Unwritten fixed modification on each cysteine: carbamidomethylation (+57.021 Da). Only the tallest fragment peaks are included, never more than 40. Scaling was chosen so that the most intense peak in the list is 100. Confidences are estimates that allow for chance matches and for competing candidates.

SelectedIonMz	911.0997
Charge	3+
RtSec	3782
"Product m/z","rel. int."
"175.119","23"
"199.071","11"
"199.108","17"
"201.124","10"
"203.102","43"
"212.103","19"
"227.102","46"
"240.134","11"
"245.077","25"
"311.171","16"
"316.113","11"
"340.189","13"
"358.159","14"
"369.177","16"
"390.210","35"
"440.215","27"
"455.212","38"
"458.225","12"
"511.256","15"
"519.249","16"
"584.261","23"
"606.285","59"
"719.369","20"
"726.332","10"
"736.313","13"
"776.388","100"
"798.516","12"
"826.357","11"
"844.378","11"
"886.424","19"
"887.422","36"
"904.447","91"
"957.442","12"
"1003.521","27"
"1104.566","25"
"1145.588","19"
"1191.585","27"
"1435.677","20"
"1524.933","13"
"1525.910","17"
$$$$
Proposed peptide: AASVEAADELPEIDESTVQGLSESQR
ID confidence: 0.99
Next best: none close
Modified residues: none
Molecular formula: C112H183N31O48
Precursor error: -2.2 ppm
Measured neutral mass: 2730.277 Da
Order not shown by the fragments: A1-E5, A6-E9, P11-I13, D14-E15, S24-Q25
Matched peaks: y1 (175.119), y3 (390.210), y4 (519.249), y5 (606.285), y6 (719.369), y7 (776.388), y8 (904.447), y9 (1003.521), y10 (1104.566), y11 (1191.585), y13 (1435.677), b5 (458.225), b9 (844.378), b10 (957.442), y8-NH3 (887.422), b3-H2O (212.103), b4-H2O (311.171), b5-H2O (440.215), b6-H2O (511.256), b9-H2O (826.357), internal PE-CO (199.108), internal TV (201.124), internal PE (227.102), internal DE (245.077), internal ADE (316.113), internal ELP (340.189), internal DEL (358.159), internal DELP (455.212), internal PEIDE (584.261)

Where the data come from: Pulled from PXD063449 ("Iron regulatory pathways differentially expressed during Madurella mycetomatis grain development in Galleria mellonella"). The sample was sourced from Madurella mycetomatis. Experimental condition: strain: MM55; material: mycelia; treatment: iron limitation; time: 7 days; medium: iron-deplete yeast nitrogen base with glucose and glutamine, pH 6.5; extract: SDS lysate, FASP tryptic digest. Proteolysis: trypsin. Setup: Q Exactive, HCD.